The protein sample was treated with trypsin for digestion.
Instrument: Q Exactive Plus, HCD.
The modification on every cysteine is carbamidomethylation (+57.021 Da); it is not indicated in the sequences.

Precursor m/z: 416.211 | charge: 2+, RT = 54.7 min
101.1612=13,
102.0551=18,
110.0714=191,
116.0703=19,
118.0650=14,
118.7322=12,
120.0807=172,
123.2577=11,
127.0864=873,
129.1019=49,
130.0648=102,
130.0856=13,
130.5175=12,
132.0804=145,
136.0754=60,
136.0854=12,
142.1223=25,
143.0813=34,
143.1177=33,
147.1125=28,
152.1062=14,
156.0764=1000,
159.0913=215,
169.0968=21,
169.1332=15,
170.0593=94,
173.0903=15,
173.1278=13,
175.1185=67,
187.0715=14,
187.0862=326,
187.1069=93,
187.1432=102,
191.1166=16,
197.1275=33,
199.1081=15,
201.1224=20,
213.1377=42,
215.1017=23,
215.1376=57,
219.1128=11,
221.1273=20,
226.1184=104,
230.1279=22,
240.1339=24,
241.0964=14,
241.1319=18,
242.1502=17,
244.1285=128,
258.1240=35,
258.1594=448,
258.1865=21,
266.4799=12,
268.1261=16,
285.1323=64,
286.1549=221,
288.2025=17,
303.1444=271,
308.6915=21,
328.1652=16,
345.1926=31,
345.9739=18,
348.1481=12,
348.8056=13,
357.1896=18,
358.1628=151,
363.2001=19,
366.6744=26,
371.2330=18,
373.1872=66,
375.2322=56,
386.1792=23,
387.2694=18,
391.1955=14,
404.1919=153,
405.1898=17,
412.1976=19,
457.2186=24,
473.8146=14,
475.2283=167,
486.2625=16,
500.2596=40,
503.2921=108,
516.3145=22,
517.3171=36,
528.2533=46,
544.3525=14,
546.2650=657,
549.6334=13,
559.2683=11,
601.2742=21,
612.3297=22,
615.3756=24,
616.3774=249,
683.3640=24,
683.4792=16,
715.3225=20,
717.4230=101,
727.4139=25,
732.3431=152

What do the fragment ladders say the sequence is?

For precursor m/z 416.211 and charge 2+: neutral mass 830.407 Da.

y ladder, read from the C-terminal end, beginning with water plus a proton (19.018):
y1 156.0764: +137.0586 = H
y2 303.1444: +147.0680 = F
y3 404.1919: +101.0475 = T
y4 475.2283: +71.0364 = A
y5 546.2650: +71.0367 = A
y6 732.3431: +186.0781 = W
Gap from the last y ion to MH+: 99.07 = V

b series from the N-terminal end, starting value H+ (1.007):
b2 286.1549: +285.1476 = possibly E + R, or V + W (order not shown)
b3 357.1896: +71.0347 = A

Matched peptide: VWAATFH. Calculated mass: 830.408 Da.

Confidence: confident, 99%
Annotation: 156.0764 (y1) | 303.1444 (y2) | 404.1919 (y3) | 475.2283 (y4) | 546.2650 (y5) | 732.3431 (y6) | 366.6744 (y6^2+) | 286.1549 (b2) | 357.1896 (b3) | 285.1323 (y2-H2O) | 386.1792 (y3-H2O) | 457.2186 (y4-H2O) | 528.2533 (y5-H2O) | 258.1594 (a2) | 143.0813 (internal AA) | 173.0903 (internal AT) | 226.1184 (internal AAT-H2O) | 230.1279 (internal WA-CO) | 244.1285 (internal AAT) | 258.1240 (internal WA) | 391.1955 (internal AATF) | 110.0714 (H immonium) | 120.0807 (F immonium) | 159.0913 (W immonium)